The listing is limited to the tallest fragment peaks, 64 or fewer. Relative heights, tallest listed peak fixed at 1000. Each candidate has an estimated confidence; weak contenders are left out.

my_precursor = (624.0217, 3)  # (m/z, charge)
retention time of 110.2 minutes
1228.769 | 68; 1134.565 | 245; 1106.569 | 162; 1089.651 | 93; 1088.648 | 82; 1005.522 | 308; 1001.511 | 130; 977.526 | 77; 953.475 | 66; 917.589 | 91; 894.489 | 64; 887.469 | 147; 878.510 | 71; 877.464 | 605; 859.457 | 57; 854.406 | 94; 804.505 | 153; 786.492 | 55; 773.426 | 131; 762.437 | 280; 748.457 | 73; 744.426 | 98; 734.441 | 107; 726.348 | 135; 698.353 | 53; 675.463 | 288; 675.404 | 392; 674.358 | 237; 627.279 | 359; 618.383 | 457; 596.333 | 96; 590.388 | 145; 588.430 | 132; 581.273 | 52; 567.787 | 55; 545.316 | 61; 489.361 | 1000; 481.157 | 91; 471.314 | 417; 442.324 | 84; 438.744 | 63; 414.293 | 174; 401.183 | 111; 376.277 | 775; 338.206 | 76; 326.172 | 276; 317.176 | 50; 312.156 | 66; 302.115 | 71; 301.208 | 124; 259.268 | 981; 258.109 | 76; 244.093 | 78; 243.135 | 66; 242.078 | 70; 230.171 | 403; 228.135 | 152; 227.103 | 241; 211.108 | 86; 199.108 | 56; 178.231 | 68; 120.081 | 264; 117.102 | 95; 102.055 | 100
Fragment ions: 376.277 is y1+, 489.361 is y2+, 588.430 is y3+, 675.463 is y4+, 804.505 is y5+, 917.589 is y6+, 228.135 is b2+, 854.406 is b7+, 953.475 is b8+, 786.492 is y5-H2O+, 211.108 is b2-NH3+, 326.172 is int(PEV), 401.183 is int(VWD), 627.279 is int(PEVWD), 726.348 is int(PEVWDV), 102.055 is immonium E, 230.171 is intact tag
Assignment: VQPEVWDVLESVIK[TMT6plex] [0.99]
Modified residues: a TMT 6/10/11-plex tag on K14
Precursor mass error: -1.0 ppm
Matched intensity: 36%
Backbone bonds with an ion: 8 of 13
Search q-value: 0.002

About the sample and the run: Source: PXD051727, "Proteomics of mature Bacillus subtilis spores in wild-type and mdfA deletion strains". Species: Bacillus subtilis PY79. Recorded for this sample: strain: PY79; material: mature spores; extract: high pH reversed-phase peptide fraction; fraction: 4. Proteins were digested with trypsin. Spectrometer: Orbitrap Fusion.